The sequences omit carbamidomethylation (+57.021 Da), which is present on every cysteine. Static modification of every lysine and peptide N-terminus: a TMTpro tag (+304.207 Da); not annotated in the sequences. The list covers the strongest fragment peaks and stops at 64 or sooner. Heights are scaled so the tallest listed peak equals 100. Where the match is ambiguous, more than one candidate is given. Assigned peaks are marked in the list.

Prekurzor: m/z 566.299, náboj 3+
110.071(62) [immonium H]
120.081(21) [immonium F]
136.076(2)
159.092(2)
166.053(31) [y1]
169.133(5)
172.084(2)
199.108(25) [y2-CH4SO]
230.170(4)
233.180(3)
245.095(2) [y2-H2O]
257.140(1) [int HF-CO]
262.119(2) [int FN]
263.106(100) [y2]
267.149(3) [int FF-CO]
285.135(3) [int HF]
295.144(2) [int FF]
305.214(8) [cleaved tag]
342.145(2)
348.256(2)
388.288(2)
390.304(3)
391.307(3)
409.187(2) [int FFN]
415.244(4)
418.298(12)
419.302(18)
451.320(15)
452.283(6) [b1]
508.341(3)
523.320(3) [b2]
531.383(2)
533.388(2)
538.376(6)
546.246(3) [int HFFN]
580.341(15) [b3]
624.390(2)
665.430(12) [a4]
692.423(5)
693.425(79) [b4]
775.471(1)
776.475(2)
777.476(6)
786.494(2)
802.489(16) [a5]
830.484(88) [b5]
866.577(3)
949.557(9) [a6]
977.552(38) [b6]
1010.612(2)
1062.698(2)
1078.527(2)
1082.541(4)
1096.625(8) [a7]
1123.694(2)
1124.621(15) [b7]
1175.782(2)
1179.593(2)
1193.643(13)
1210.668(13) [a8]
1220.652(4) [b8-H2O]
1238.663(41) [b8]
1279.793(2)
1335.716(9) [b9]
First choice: FAGLHFFNPVPM(ox)
Match probability: 98%
Next best: none close
PTMs: oxidation on M12
Elemental formula: C76[13C]7H118N16[15N]2O18S
Explained intensity: 82%
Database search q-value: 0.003
Neutral mass: 1695.875 Da
Peptide ends: one end was not made by the enzyme

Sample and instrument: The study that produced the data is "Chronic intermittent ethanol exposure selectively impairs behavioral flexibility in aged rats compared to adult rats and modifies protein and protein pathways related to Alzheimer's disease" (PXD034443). The sample was prepared from Rattus norvegicus. Conditions of this sample: material: hippocampus; time: aged (70 weeks old at start); tmt mix: ethanol gavage and water gavage rats; fraction: 22. Proteins were subjected to digestion with trypsin. Instrument | Q Exactive HF.